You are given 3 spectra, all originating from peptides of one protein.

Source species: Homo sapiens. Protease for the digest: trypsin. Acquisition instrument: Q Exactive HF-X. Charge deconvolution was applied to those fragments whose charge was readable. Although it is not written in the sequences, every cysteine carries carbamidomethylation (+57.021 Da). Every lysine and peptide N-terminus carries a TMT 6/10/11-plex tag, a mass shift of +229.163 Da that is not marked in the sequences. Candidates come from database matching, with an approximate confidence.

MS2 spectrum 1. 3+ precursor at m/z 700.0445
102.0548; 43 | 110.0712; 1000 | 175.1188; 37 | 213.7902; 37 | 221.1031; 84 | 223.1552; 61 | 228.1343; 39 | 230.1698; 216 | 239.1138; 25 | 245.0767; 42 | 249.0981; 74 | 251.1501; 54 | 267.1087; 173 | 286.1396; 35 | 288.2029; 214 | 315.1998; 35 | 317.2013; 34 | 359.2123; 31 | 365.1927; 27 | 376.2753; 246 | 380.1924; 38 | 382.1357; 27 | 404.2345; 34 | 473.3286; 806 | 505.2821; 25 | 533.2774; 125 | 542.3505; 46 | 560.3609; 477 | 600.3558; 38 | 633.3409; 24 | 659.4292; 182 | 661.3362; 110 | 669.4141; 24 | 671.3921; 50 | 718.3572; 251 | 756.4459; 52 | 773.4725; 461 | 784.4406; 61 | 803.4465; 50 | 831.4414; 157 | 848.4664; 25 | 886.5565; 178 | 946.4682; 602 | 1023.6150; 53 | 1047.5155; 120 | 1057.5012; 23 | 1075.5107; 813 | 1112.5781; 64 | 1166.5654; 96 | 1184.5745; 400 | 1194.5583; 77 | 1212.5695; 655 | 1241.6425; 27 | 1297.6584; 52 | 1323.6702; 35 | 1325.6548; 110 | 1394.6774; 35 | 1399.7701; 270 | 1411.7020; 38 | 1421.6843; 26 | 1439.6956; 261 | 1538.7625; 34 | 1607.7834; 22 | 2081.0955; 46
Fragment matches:
ion	m/z
y1 +K	376.2753
y2 +P	473.3286
y3 +S	560.3609
y4 +V	659.4292
y5 +N	773.4725
y6 +I	886.5565
y7 +H	1023.6150
b1 +S	317.2013
b2 +S	404.2345
b3 +E	533.2774
b4 +Q	661.3362
b5 +G	718.3572
b6 +L	831.4414
b7 +D	946.4682
b8 +E	1075.5107
b9 +H	1212.5695
b10 +I	1325.6548
b11 +N	1439.6956
b12 +V	1538.7625
y3-H2O	542.3505
y5-NH3	756.4459
b8-H2O	1057.5012
b9-H2O	1194.5583
b11-H2O	1421.6843
b13-H2O	1607.7834
a3	505.2821
a4	633.3409
a6	803.4465
a8	1047.5155
a9	1184.5745
a10	1297.6584
a11	1411.7020
internal HI-CO	223.1552
internal IN	228.1343
internal EH-CO	239.1138
internal DE	245.0767
internal EH-H2O	249.0981
internal HI	251.1501
internal EH	267.1087
internal GLD	286.1396
internal HIN	365.1927
internal EHI	380.1924
internal DEH	382.1357
imm. E	102.0548
imm. H	110.0712
whole tag	230.1698
Candidate: SSEQGLDEHINVSPK, probability 0.99

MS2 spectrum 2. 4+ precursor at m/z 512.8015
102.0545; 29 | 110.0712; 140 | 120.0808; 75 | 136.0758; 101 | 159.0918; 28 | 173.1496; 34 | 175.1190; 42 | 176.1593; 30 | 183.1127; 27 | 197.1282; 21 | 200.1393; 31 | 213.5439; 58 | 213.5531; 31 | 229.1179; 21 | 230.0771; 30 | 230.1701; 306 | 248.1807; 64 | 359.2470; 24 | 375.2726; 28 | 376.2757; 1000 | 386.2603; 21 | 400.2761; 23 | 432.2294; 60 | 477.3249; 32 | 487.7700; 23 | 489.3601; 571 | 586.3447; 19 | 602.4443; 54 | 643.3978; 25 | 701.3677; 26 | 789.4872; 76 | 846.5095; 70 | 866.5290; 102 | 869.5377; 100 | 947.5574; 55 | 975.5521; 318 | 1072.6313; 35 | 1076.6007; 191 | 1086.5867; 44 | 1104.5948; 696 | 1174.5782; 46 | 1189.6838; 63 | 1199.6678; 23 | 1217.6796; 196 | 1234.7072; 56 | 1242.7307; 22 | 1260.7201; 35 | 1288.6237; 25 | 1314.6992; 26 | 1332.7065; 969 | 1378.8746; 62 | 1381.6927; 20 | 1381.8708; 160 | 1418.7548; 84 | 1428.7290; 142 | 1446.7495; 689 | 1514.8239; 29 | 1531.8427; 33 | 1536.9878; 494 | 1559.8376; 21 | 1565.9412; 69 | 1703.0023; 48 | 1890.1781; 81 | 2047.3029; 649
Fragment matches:
ion	m/z
y1 +K	376.2757
y2 +I	489.3601
y3 +L	602.4443
b2 +SD	432.2294
b3 +K	789.4872
b4 +G	846.5095
b5 +E	975.5521
b6 +E	1104.5948
b7 +L	1217.6796
b8 +D	1332.7065
b9 +N	1446.7495
b10 +L	1559.8376
y1-NH3	359.2470
b6-H2O	1086.5867
b7-H2O	1199.6678
b8-H2O	1314.6992
b9-H2O	1428.7290
a5	947.5574
a6	1076.6007
a7	1189.6838
a9	1418.7548
a10	1531.8427
internal LD	229.1179
internal DN	230.0771
imm. E	102.0545
whole tag	230.1701
Candidate: SDKGEELDNLIK, probability 0.99

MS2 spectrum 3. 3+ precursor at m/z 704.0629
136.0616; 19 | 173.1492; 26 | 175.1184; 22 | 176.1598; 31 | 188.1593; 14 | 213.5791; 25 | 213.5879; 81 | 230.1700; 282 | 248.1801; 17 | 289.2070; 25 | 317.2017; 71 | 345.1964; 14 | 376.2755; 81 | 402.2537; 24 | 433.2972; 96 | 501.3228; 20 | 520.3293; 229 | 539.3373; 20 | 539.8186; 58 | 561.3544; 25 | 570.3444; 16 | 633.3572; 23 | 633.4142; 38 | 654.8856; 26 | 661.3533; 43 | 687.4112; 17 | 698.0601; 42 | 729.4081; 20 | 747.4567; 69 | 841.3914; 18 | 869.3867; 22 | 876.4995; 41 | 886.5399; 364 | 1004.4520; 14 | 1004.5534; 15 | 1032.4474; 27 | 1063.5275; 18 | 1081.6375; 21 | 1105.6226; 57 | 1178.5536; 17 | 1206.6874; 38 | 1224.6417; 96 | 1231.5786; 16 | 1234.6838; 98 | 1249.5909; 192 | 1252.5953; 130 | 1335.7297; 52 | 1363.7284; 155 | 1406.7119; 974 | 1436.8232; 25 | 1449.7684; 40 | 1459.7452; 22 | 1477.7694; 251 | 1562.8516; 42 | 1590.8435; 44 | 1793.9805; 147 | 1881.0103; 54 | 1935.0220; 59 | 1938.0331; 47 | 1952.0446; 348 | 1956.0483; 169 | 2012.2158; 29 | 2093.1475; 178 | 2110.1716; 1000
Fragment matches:
ion	m/z
y1 +K	376.2755
y2 +G	433.2972
y3 +S	520.3293
y4 +I	633.4142
y5 +N	747.4567
y6 +E	876.4995
y7 +Q	1004.5534
y9 +GY	1224.6417
y12 +PKD	1793.9805
b1 +S	317.2017
b4 +PKD	886.5399
b7 +GYQ	1234.6838
b8 +E	1363.7284
b9 +N	1477.7694
b10 +I	1590.8435
b9-H2O	1459.7452
a1	289.2070
a7	1206.6874
a8	1335.7297
a9	1449.7684
a10	1562.8516
precursor-H2O^3	698.0601
precursor	2110.1716
internal PKD	570.3444
whole tag	230.1700
Candidate: SPKDGYQENISGK, probability 0.99

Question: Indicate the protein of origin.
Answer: Sciellin (SCEL, O95171).

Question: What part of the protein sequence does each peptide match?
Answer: SDKGEELDNLIK (248-259), SSEQGLDEHINVSPK (463-477), SPKDGYQENISGK (590-602).

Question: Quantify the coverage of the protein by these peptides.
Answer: A total of 40 of 688 residues (6%).